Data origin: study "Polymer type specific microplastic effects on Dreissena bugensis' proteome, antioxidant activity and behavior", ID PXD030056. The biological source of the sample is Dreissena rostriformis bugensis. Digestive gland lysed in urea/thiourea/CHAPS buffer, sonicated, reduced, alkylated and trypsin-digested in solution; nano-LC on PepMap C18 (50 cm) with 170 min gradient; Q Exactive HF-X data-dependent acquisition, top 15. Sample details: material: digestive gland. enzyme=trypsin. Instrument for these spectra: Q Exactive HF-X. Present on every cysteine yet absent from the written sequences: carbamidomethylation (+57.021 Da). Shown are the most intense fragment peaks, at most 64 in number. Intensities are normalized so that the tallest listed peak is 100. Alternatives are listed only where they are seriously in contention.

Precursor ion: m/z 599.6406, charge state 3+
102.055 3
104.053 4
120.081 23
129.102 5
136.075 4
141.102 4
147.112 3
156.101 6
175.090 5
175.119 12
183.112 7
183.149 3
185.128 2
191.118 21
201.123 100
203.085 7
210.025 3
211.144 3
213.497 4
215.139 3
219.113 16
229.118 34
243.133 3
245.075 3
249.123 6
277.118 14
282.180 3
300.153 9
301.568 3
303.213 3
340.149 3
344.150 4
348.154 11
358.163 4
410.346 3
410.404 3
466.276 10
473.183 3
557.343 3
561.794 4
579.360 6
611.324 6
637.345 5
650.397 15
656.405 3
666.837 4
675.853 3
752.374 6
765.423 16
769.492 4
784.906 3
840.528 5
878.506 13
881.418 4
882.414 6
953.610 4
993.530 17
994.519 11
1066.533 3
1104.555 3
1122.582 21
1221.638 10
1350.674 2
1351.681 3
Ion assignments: 175.119 = y1+ +R, 303.213 = y2+ +K, 466.276 = y3+ +Y, 579.360 = y4+ +I, 650.397 = y5+ +A, 765.423 = y6+ +D, 878.506 = y7+ +L, 993.530 = y8+ +D, 1122.582 = y9+ +E, 561.794 = y9++, 1221.638 = y10+ +V, 611.324 = y10++, 1350.674 = y11+ +E, 675.853 = y11++, 784.906 = y13++ +AF, 229.118 = b2+ +DI, 300.153 = b3+ +A, 1104.555 = y9-H2O+, 666.837 = y11-H2O++, 201.123 = a2+, 185.128 = internal IA, 191.118 = internal AF-CO, 219.113 = internal AF, 245.075 = internal ED, 249.123 = internal FE-CO, 277.118 = internal FE, 340.149 = internal EVE-H2O, 348.154 = internal AFE, 358.163 = internal EVE, 473.183 = internal EVED, 102.055 = immonium E, 120.081 = immonium F, 136.075 = immonium Y, 1351.681 = y11+ 13C
Shortlist:
1. DIAFEVEDLDAIYKR (0.99)
Modified residues: none
Formula: C81H125N19O27
Monoisotopic mass: 1795.8992 Da
Mass error: +0.4 ppm
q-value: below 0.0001
Source protein: 4-hydroxyphenylpyruvate dioxygenase (DPMN_100231, A0A9D4LGE7)
Observed mass: 1795.900 Da
Order taken from the database: D1-I2